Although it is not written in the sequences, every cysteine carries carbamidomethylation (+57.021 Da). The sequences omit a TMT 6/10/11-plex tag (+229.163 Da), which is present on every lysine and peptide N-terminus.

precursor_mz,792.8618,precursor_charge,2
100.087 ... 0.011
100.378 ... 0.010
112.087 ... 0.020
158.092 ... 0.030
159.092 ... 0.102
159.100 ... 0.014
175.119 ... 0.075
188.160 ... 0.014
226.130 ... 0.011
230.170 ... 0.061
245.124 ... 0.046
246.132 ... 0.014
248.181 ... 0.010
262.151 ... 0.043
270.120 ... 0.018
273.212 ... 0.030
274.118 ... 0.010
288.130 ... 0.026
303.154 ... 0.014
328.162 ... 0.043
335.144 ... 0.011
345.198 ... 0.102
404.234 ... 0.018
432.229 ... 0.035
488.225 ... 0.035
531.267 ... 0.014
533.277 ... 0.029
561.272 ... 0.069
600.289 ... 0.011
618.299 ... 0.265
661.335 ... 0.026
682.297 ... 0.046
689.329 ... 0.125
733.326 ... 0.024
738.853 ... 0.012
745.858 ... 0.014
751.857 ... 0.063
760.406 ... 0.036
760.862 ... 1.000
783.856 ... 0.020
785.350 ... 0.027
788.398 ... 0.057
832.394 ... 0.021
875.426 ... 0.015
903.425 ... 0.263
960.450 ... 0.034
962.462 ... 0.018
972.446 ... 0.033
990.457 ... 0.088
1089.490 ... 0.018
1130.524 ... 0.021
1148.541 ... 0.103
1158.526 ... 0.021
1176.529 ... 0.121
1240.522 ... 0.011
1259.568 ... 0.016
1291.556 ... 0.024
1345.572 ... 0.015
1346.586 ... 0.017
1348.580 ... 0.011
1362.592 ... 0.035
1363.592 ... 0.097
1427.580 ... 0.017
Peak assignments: 760.86 = prec-64^2, 618.30 = y5-64, 903.43 = b6, 689.33 = b4, 1176.53 = b8, 1148.54 = a8, 159.09 = imm(W), 345.20 = b1, 990.46 = b7, 175.12 = y1, 561.27 = b3, 230.17 = tag ion, 788.40 = b5, 682.30 = y5, 245.12 = y2-17, 262.15 = y2, 760.41 = a5, 432.23 = b2, 960.45 = y8-64, 972.45 = b7-18, 158.09 = y1-17, 533.28 = a3, 661.34 = a4, 733.33 = y6-64, 1158.53 = b8-18, 832.39 = y7-64, 112.09 = imm(R-17), 783.86 = prec-18^2, 1089.49 = y9-64, 404.23 = a2, 962.46 = a7, 1259.57 = b9-64, 875.43 = a6, 531.27 = y4-64, 1240.52 = y10
Peptide: DSEQVDSWM[+15.9949]SR
Confidence: almost certain
Also possible: nothing close
Matched intensity: 82%
Backbone bonds with an ion: 10 of 10
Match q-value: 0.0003
From protein: Spectrin alpha chain, erythrocytic 1 (Spta1, D4A678)
Measured neutral mass: 1583.709 Da

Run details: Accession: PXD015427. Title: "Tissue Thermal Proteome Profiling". Source species: Rattus norvegicus. Protease for the digest: trypsin. Fragmentation by HCD; spectra measured on Q Exactive.